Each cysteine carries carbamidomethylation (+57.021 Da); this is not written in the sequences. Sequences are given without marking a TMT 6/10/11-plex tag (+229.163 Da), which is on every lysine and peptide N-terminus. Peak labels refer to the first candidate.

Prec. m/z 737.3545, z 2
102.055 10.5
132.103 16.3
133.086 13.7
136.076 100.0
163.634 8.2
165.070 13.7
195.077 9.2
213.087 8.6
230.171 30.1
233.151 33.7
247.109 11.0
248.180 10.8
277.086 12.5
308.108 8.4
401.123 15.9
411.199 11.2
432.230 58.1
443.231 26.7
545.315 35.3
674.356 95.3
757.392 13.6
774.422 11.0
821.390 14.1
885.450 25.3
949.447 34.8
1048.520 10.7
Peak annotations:
| m/z | ion |
|---|---|
| 132.103 | y1+ |
| 233.151 | y2+ |
| 432.230 | b2+ |
| 545.315 | b3+ |
| 674.356 | b4+ |
| 821.390 | b5+ |
| 949.447 | b6+ |
| 757.392 | b5-CH4SO+ |
| 885.450 | b6-CH4SO+ |
| 1048.520 | b7-CH4SO+ |
| 277.086 | int. EM[Oxidation] |
| 102.055 | imm(E) |
| 136.076 | imm(Y) |
| 230.171 | tag ion |
Ranked matches:
1. SDLEM[Oxidation]QYETL - high
PTMs: oxidation on M5; Chemical formula: C60[13C]4H101N12[15N]O24S; Theoretical neutral mass: 1472.6908 Da; Precursor mass error: +2.5 ppm; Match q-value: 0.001; Taxon: Homo sapiens; Peptide ends: one end was not made by the enzyme; Order not fixed by the main ion series: S1-D2, Y7-E8

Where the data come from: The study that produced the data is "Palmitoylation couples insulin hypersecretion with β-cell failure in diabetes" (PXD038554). Species: Mus musculus. Protein cleavage by trypsin. MS instrument: Q Exactive HF.